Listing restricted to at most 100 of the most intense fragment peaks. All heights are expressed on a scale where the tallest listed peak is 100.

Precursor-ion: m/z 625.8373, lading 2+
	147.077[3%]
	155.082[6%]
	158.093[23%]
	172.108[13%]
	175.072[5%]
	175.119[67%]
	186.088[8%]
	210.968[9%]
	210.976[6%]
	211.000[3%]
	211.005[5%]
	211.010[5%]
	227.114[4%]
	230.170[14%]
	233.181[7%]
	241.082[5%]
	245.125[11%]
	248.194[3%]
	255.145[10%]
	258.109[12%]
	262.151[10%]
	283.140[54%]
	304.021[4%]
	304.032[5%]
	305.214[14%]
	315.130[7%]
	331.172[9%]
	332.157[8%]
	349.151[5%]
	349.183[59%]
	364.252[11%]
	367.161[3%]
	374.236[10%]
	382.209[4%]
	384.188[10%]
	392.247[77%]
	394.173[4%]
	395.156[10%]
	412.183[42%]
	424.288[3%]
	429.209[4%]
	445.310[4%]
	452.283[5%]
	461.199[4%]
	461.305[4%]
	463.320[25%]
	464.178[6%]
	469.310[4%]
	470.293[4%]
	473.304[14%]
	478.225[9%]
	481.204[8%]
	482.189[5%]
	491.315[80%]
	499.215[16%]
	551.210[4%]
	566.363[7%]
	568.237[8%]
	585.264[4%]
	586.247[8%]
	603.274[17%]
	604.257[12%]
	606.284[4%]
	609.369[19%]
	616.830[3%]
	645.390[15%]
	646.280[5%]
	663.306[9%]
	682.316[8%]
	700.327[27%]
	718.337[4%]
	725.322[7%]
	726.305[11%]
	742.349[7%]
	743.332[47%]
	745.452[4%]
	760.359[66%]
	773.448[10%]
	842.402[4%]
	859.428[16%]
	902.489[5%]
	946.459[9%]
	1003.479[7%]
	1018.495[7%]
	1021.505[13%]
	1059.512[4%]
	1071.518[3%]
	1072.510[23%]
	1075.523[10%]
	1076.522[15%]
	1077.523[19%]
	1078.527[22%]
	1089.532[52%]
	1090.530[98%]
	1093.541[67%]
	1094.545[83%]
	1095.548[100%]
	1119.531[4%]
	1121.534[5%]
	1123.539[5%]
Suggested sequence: [+304.2071]-SVPGQESSR, probability 0.99
Monoisotopic mass: 1249.6587 Da
Matched intensity: 46%
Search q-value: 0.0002
Protein: Protein transport protein Sec31A (Sec31a, Q9Z2Q1)
Species: Rattus norvegicus
Observed mass: 1249.660 Da
Peaks accounted for: [(175.119, "y_1"), (262.151, "y_2"), (349.183, "y_3"), (478.225, "y_4"), (606.284, "y_5"), (663.306, "y_6"), (332.157, "y_6 2+"), (760.359, "y_7"), (859.428, "y_8"), (392.247, "b_1"), (491.315, "b_2"), (645.390, "b_4"), (773.448, "b_5"), (902.489, "b_6"), (158.093, "y_1-NH3"), (245.125, "y_2-NH3"), (331.172, "y_3-H2O"), (461.199, "y_4-NH3"), (646.280, "y_6-NH3"), (742.349, "y_7-H2O"), (743.332, "y_7-NH3"), (842.402, "y_8-NH3"), (473.304, "b_2-H2O"), (364.252, "a_1"), (463.320, "a_2"), (745.452, "a_5"), (616.830, "precursor-H2O 2+"), (283.140, "internal PGQ"), (315.130, "internal GQE"), (382.209, "internal VPGQ"), (412.183, "internal PGQE"), (499.215, "internal PGQES"), (586.247, "internal PGQESS"), (305.214, "tag ion")]

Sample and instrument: Sample organism: Rattus norvegicus. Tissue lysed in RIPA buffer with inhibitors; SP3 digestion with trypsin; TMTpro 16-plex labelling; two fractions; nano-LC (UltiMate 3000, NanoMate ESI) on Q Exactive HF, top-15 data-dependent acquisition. Conditions of this sample: strain: Wistar (RjHan:WI), male; material: liver; fraction: 1. Digestion protease: trypsin. Tandem mass spectra were obtained on Q Exactive HF by means of HCD fragmentation.